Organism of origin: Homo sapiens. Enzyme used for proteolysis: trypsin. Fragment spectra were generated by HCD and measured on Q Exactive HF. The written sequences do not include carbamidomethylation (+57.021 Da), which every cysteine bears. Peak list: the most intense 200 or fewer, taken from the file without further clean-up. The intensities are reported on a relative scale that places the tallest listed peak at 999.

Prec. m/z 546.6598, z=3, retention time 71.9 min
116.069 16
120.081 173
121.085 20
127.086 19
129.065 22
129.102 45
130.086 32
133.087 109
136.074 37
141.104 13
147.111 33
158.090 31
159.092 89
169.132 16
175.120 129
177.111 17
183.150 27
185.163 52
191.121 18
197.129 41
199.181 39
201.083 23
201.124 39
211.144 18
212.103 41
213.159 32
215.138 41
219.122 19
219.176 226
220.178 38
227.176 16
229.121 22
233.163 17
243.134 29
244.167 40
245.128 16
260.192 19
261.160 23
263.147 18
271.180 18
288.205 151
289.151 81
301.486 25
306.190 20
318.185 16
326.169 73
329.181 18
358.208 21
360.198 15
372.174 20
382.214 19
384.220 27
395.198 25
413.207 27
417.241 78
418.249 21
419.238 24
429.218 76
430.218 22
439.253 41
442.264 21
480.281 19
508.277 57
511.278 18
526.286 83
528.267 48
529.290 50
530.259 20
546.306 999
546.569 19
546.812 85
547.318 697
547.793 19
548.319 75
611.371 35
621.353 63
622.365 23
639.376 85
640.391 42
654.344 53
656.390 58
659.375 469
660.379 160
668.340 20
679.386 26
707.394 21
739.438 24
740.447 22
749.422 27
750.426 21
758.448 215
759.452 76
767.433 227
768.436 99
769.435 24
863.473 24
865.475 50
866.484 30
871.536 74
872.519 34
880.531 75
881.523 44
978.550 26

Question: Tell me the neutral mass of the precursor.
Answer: In daltons, 1636.958, from (m/z − 1.00728) × 3.

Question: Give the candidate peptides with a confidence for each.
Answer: LPVESIQIVLEELR [near certain]

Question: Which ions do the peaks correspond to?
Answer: 659.375 (y5+), 767.433 (b7+), 758.448 (y6+), 660.379 (y5+ isotope), 288.205 (y2+), 175.120 (y1+), 768.436 (b7+ isotope), 639.376 (b6+), 526.286 (b5+), 417.241 (y3+), 759.452 (y6+ isotope), 880.531 (b8+), 871.536 (y7+), 621.353 (b6-H2O+), 508.277 (b5-H2O+), 654.344 (int. PVESIQ), 215.138 (int. LE-CO), 197.129 (int. PV), 439.253 (b4+), 201.124 (int. SI), 213.159 (int. IV), 158.090 (y1-NH3+), 243.134 (int. LE), 749.422 (b7-H2O+), 183.150 (a2+), 413.207 (int. PVES), 863.473 (b8-NH3+), 769.435 (b7+ 2nd isotope), 739.438 (a7+), 229.121 (int. VE), 740.447 (a7+ isotope), 750.426 (b7-H2O+ isotope), 418.249 (y3+ isotope), 211.144 (b2+), 329.181 (int. SIQ), 271.180 (y2-NH3+), 169.132 (int. PV-CO)

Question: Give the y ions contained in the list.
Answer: y1, y2, y3, y5, y6 and y7.

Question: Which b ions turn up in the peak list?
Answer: b2, b4, b5, b6, b7 and b8.

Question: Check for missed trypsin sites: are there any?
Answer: No missed cleavages.

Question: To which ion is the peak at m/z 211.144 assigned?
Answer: The peak at m/z 211.144 belongs to b2+, i.e. the first 2 residues (LP), charge 1+.